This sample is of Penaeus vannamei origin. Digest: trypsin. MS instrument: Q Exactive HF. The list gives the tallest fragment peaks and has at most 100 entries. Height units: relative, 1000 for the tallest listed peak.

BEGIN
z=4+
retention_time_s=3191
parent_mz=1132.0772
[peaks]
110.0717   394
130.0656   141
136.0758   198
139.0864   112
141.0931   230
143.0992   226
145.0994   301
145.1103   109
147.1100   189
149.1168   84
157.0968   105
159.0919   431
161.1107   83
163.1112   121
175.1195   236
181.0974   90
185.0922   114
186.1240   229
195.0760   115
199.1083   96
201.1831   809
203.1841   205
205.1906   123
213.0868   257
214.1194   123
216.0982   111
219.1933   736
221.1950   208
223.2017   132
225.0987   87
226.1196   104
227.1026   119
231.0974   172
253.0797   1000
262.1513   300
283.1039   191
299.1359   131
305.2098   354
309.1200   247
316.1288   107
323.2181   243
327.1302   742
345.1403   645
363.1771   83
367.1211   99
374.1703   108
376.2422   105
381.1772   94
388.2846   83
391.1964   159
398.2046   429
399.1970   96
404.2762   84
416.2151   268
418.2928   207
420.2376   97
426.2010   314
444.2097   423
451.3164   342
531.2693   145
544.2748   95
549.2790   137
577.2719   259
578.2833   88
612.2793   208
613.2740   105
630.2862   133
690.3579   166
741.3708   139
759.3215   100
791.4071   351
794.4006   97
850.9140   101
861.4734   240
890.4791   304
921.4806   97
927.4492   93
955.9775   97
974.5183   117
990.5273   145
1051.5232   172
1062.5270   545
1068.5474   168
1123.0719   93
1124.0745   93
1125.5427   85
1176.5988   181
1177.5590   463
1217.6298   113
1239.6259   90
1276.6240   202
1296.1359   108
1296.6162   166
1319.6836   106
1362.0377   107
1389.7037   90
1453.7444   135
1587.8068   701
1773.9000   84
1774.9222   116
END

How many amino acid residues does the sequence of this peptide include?
It contains 37 residues.

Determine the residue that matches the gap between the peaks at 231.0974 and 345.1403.
Spacing 114.0429 -> asparagine (N), residue mass 114.0429.

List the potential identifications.
ETNVWEGEQNK[iTRAQ8plex]PEFVALNPQHSVPTLVDGDVTLWESR [near certain]

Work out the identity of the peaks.
110.0717 = Imm-H, 159.0919 = Imm-W, 175.1195 = y1, 181.0974 = int PT-18, 186.1240 = int NV-28, 199.1083 = int PT, 213.0868 = b2-18, 214.1194 = int NV, 216.0982 = int TN, 225.0987 = int HS, 226.1196 = int PQ, 227.1026 = int PE, 231.0974 = b2, 262.1513 = y2, 316.1288 = int WE, 327.1302 = b3-18, 345.1403 = b3, 363.1771 = int PQH, 374.1703 = y3-17, 391.1964 = y3, 416.2151 = a4, 426.2010 = b4-18, 444.2097 = b4, 544.2748 = int PEFVA, 549.2790 = int PQHSV, 577.2719 = y4, 612.2793 = b5-18, 630.2862 = b5, 690.3579 = y5, 759.3215 = b6, 791.4071 = y6, 794.4006 = y14^2, 890.4791 = y7, 955.9775 = y17^2, 1062.5270 = y9, 1068.5474 = y19^2, 1125.5427 = y20^2, 1177.5590 = y10, 1217.6298 = y22^2, 1276.6240 = y11, 1389.7037 = y12, 1453.7444 = y26^2, 1587.8068 = y14, 1773.9000 = y16

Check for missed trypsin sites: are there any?
None.

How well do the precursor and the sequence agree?
Calculated m/z: 1132.0699; error: +6.5 ppm.

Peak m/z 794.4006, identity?
It is y14^2 at m/z 794.4006: the last 14 residues (PTLVDGDVTLWESR), charge 2+.